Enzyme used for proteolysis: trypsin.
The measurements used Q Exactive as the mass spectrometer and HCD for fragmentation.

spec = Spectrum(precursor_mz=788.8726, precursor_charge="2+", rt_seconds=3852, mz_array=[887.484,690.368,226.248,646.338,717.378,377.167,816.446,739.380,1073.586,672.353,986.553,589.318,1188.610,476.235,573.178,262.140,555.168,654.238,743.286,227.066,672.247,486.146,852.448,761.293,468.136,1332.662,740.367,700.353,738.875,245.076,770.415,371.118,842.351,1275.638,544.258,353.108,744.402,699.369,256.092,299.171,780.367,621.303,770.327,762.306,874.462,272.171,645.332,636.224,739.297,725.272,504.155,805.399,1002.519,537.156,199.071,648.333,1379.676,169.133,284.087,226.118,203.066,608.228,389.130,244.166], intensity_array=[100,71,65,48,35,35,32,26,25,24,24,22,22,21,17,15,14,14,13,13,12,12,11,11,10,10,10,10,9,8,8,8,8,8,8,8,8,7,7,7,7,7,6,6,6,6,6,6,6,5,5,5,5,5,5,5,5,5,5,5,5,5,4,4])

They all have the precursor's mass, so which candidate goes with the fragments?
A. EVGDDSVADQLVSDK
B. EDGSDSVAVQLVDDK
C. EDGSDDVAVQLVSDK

B. Matched b and y ions: 1 for A, 16 for B and 8 for C.

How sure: confident
Annotation:
  262.140 y(2)
  377.167 y(3)
  476.235 y(4)
  589.318 y(5)
  717.378 y(6)
  816.446 y(7)
  887.484 y(8)
  986.553 y(9)
  1073.586 y(10)
  1188.610 y(11)
  1275.638 y(12)
  1332.662 y(13)
  245.076 b(2)
  389.130 b(4)
  504.155 b(5)
  761.293 b(8)
  699.369 y(6)-H2O
  700.353 y(6)-NH3
  227.066 b(2)-H2O
  284.087 b(3)-H2O
  371.118 b(4)-H2O
  486.146 b(5)-H2O
  573.178 b(6)-H2O
  672.247 b(7)-H2O
  743.286 b(8)-H2O
  842.351 b(9)-H2O
  203.066 int SD
  299.171 int AVQ